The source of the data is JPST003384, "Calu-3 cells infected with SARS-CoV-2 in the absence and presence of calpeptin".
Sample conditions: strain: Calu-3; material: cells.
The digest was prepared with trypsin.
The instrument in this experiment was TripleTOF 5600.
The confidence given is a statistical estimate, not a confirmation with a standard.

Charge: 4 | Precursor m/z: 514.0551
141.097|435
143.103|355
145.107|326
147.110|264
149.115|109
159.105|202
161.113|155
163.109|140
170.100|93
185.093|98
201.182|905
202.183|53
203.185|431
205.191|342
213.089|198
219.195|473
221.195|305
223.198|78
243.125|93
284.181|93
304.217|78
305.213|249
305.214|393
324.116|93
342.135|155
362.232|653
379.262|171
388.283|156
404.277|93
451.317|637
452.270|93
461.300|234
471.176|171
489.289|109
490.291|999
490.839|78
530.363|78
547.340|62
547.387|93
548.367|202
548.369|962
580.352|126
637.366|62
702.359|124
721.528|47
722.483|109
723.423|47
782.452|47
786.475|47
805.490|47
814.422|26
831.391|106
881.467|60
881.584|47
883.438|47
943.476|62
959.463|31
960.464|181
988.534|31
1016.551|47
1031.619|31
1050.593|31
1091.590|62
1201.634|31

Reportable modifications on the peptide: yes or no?
Yes. On the peptide: an iTRAQ 8-plex tag on the N-terminus, an iTRAQ 8-plex tag on K8 and an iTRAQ 8-plex tag on K10.

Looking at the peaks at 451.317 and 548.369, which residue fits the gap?
The observed gap, 97.052, agrees with the residue mass of proline (P), 97.053.

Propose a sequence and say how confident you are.
(itraq8)-GQPDEELK(itraq8)PK(itraq8), near certain, 99%

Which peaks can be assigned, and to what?
451.317 = y1; 548.369 = y2; 490.839 = y3++; 547.387 = y4++; 782.452 = y8++; 362.232 = b1; 490.291 = b2; 702.359 = b4; 960.464 = b6; 1016.551 = internal PDEELK(itraq8); 305.213 = tag ion